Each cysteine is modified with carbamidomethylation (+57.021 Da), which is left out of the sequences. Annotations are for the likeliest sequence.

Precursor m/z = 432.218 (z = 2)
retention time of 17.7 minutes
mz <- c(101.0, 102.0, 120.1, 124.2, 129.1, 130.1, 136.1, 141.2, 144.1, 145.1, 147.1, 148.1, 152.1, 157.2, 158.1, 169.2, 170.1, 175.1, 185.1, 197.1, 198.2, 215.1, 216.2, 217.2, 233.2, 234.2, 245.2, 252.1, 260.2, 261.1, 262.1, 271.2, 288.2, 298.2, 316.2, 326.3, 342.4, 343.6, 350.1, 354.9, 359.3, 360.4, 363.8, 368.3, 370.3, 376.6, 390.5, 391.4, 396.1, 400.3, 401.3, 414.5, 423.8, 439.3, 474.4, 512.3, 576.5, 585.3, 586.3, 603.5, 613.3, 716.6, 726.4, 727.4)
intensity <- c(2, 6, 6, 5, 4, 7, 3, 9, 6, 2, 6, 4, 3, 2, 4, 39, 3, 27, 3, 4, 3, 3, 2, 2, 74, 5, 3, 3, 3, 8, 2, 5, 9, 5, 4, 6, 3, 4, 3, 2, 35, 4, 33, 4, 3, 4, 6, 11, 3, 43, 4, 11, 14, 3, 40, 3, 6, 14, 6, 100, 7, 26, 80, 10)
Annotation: 175.1 y(1) +R; 288.2 y(2) +I; 359.3 y(3) +A; 474.4 y(4) +D; 603.5 y(5) +E; 716.6 y(6) +I; 261.1 b(2) +M(ox)I; 576.5 b(5) +EDA; 157.2 y(1)-H2O; 585.3 y(5)-H2O; 233.2 a(2); 360.4 y(3) 13C
Peptide candidates:
- M(ox)IEDAIR: 99%
Elemental formula: C35H62N10O13S
Calculated monoisotopic mass: 862.4219 Da
Matched intensity: 45%
Bond coverage: 6 of 6
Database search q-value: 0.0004

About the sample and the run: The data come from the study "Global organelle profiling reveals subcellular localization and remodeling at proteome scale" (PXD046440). The study's record names Homo sapiens and Human coronavirus OC43. Sample details: strain: HEK293; material: cells. Enzymatic digestion was performed using trypsin. Tandem mass spectra were obtained on Orbitrap Fusion Lumos by means of HCD fragmentation. Expect fragment mass errors of up to 0.5 m/z.